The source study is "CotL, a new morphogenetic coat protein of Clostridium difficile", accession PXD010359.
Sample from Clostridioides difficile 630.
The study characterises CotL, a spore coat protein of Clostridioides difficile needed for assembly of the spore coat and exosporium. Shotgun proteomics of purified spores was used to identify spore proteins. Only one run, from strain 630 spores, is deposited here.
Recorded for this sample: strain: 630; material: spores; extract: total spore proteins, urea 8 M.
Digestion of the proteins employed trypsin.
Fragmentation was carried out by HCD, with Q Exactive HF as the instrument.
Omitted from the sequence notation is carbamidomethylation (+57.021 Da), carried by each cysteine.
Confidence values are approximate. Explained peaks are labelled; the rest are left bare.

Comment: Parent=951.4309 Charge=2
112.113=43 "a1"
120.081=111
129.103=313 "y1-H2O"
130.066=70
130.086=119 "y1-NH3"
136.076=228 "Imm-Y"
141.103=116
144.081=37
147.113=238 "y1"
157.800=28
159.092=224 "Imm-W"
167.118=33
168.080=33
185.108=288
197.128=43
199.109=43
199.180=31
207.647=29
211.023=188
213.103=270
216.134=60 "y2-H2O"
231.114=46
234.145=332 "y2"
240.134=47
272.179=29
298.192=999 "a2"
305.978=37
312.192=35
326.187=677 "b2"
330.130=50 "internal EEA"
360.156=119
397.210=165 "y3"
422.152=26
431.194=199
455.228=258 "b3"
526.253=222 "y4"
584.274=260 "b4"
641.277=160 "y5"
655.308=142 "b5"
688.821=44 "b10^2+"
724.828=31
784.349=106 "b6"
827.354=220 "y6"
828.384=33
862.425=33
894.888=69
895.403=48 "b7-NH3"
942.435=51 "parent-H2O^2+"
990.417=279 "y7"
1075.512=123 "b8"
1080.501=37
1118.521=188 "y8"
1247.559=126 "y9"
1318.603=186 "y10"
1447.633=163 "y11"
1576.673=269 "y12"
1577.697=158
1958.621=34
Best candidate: [+26.0157]-LWEEAEKYWDEYSK, 75%; or none of these, 25%